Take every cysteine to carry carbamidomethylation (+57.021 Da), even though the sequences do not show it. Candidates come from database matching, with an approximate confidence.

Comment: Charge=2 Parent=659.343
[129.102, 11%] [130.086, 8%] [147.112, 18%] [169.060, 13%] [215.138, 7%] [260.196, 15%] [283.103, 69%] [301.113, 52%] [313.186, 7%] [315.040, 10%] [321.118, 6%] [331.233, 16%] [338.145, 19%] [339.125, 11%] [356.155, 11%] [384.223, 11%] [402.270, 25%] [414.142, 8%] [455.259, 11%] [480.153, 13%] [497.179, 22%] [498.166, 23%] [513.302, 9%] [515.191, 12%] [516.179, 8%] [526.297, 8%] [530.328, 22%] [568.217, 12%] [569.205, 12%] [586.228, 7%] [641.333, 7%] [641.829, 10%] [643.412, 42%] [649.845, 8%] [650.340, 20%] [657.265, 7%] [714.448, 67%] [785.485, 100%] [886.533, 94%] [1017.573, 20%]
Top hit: Q[Deamidated]GNMTAALQAALK
Match probability: 95%
Elemental formula: C55H96N16O19S; Explained intensity: 78%; Protein: Actin-related protein 2/3 complex subunit 5 (ARPC5, O15511); Organism: Homo sapiens
Peak assignments:
| m/z | ion |
|---|---|
| 129.102 | y1-H2O |
| 130.086 | y1-NH3 |
| 147.112 | y1 |
| 169.060 | b2-H2O |
| 260.196 | y2 |
| 283.103 | b3-H2O |
| 301.113 | b3 |
| 313.186 | internal ALQ |
| 331.233 | y3 |
| 384.223 | internal AALQ |
| 402.270 | y4 |
| 414.142 | b4-H2O |
| 513.302 | y5-NH3 |
| 515.191 | b5-H2O |
| 516.179 | b5-NH3 |
| 530.328 | y5 |
| 586.228 | b6-H2O |
| 643.412 | y6 |
| 650.340 | parent-H2O++ |
| 657.265 | b7-H2O |
| 714.448 | y7 |
| 785.485 | y8 |
| 886.533 | y9 |
| 1017.573 | y10 |

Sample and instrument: organism=Homo sapiens. Proteins were digested with trypsin. Fragmentation mode: HCD.